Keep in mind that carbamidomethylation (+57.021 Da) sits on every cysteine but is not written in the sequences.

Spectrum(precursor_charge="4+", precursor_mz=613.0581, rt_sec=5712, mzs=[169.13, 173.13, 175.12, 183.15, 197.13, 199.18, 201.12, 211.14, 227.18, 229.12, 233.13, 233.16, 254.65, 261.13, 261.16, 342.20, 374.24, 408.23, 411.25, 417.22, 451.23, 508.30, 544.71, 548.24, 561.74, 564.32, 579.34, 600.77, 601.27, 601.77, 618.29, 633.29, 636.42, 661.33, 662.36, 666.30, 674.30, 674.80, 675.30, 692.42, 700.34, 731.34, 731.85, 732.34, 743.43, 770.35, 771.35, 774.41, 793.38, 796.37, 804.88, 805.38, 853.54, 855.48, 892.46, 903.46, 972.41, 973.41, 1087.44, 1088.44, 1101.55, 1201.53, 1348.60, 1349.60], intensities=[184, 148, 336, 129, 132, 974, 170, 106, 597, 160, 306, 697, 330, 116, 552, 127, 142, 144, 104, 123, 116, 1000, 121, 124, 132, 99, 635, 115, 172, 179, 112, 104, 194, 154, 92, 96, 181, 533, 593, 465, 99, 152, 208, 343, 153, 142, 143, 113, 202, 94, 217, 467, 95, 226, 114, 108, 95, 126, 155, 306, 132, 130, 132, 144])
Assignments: 175.12 -> y1 +R, 411.25 -> y3 +HV, 508.30 -> y4 +P, 254.65 -> y4^2+, 579.34 -> y5 +A, 692.42 -> y6 +L, 855.48 -> y7 +Y, 1101.55 -> y9 +DM, 261.13 -> b2 +M[Oxidation]L, 561.74 -> b9^2+, 618.29 -> b10^2+ +L, 732.34 -> b12^2+ +LD, 197.13 -> b2-CH4SO, 233.13 -> a2, 342.20 -> internal-LLD
Suggested sequence: M[Oxidation]LDEM[Oxidation]KDNLLLDMYLAPHVR
Confidence: 99%
Mods: oxidation on M1 and oxidation on M5
Chemical formula: C106H173N27O33S3
Explained intensity: 30%
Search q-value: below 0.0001
Source protein: COP9 signalosome complex subunit 1 (GPS1, Q13098)
Location: 344-363
Taxon: Homo sapiens
Measured neutral mass: 2448.203 Da

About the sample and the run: The sample material stems from Homo sapiens. Enzyme: trypsin. MS/MS on Q Exactive Plus, fragmentation by HCD.